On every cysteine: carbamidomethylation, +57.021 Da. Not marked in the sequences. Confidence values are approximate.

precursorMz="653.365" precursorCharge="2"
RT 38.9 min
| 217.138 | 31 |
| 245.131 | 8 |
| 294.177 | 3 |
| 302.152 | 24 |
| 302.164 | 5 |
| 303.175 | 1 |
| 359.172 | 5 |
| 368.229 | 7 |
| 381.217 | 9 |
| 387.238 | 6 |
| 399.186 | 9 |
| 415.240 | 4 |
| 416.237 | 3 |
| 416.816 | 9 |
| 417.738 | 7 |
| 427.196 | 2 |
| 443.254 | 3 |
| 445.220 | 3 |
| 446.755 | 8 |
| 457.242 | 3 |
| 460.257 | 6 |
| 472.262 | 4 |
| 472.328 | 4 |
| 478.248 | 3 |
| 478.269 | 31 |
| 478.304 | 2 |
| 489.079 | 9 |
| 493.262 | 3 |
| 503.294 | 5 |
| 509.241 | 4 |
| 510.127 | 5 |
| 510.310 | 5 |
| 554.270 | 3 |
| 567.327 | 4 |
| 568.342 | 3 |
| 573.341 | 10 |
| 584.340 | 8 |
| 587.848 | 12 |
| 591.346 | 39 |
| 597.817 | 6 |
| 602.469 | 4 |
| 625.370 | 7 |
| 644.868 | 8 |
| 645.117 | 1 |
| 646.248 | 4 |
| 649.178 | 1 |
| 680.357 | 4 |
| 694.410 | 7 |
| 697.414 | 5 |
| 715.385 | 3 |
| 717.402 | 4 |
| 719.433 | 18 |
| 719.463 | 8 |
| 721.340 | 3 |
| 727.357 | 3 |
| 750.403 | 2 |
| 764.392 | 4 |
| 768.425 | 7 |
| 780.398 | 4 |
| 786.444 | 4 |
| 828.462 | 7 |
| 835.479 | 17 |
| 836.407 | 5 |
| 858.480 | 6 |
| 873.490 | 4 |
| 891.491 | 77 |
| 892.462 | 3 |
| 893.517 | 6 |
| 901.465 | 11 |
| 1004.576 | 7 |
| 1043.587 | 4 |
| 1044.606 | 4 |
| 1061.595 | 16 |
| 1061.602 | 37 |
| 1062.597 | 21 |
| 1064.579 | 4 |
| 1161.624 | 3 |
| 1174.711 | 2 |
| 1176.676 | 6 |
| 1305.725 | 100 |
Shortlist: {"MLGIGDKLPSFK": "firm, 99%"}
Calculated mass: 1304.7162 Da; Source protein: Alkyl hydroperoxide reductase C (ahpC, Q578J3); Organism: Brucella abortus; Measured neutral mass: 1304.715 Da
Peaks accounted for: y2 294.177; y3 381.217; y4 478.269; y5 591.346; y6 719.433; y7++ 417.738; y8 891.491; y9 1004.576; y10 1061.602; y11++ 587.848; b2 245.131; b3 302.152; b4 415.240; b5 472.262; b7 715.385; b8 828.462; y4-H2O 460.257; y5-H2O 573.341; y8-H2O 873.490; y10-H2O 1043.587; a2 217.138; a4 387.238; p 1305.725; y10 isotope 1062.597

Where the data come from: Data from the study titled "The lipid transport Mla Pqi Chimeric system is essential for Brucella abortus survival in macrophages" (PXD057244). The biological source of the sample is Brucella abortus. Experimental condition: material: cell lysate; extract: Strep-tag affinity pull-down of MpcA (MagStrep XT beads). Cleavage enzyme: trypsin. Measurements were performed with timsTOF Pro as the instrument.